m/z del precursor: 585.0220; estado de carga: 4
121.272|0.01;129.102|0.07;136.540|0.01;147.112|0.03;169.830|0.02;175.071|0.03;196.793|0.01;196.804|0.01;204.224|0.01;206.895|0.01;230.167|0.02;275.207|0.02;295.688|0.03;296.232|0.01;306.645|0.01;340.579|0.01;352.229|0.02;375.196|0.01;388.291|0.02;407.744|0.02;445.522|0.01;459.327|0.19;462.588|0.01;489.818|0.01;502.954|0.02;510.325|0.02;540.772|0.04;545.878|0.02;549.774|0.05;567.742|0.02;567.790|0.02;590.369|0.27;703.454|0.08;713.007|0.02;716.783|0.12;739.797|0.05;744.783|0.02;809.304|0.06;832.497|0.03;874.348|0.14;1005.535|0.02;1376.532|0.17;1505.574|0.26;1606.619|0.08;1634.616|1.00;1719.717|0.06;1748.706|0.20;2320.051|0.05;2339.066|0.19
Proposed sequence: SDLEMQYETLQEELMALKK and a calcium ion in place of two protons (+37.947 Da), position not fixed by the fragments
Reliability: 40%
Competing matches: none found
Measured neutral mass: 2336.059 Da
Matched peaks: y_1-H2O = 129.102, y_1 = 147.112, y_4 2+ = 230.167, y_2 = 275.207, y_5 2+ = 295.688, y_6 2+ = 352.229, y_3 = 388.291, y_7-H2O 2+ = 407.744, y_4 = 459.327, y_5 = 590.369, y_6 = 703.454, y_7 = 832.497, b_11 = 1376.532, b_12 = 1505.574, a_13 = 1606.619, b_13 = 1634.616

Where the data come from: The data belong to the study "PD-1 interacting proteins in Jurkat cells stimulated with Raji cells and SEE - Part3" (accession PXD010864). This one is from Homo sapiens. Sample conditions: strain: Jurkat T cells with Raji B cells; material: cell lysate; extract: Strep-Tactin affinity purification of PD-1 complexes. Proteins were proteolysed with trypsin. Data acquired on Orbitrap Fusion Lumos. Fragment m/z values are singly charged equivalents where a charge could be assigned, and as recorded otherwise.